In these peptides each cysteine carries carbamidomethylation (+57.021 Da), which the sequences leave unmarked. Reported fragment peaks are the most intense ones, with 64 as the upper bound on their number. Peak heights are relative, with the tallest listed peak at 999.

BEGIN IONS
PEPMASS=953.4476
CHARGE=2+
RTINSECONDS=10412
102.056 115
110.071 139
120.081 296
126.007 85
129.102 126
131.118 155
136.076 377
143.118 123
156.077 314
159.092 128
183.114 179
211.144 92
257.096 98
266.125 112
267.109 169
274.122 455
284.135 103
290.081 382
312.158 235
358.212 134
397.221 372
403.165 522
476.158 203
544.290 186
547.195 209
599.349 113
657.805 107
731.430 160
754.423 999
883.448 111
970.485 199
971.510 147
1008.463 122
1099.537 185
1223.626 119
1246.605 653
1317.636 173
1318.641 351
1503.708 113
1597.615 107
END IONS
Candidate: ICEWAFESEPLFLQH
Confidence in the match: 99%
Also possible: none
Theoretical neutral mass: 1904.8767 Da | Precursor error: +2.1 ppm | Matched intensity: 70% | Cleavages seen: 11 of 14 | Protein: Pogo transposable element with ZNF domain (POGZ, Q7Z3K3) | Protein's organism: Homo sapiens | Measured neutral mass: 1904.881 Da | Residues the ladder does not order: I1-C2, S8-E9, P10-L11
Peaks accounted for: 102.056 imm(E); 110.071 imm(H); 120.081 imm(F); 156.077 y1; 159.092 imm(W); 211.144 internal PL; 266.125 y2-H2O; 267.109 y2-NH3; 274.122 b2; 284.135 y2; 290.081 internal CE; 358.212 internal PLF; 397.221 y3; 403.165 b3; 476.158 internal CEW; 544.290 y4; 547.195 internal CEWA; 754.423 y6; 970.485 y8; 1099.537 y9; 1246.605 y10; 1317.636 y11; 1503.708 y12

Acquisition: This one is from Homo sapiens. Experimental condition: material: FFPE prostate tissue; extract: whole cell protein extract; method: super-SILAC spike-in, SAX fractionation, Q Exactive. Frag. method: HCD.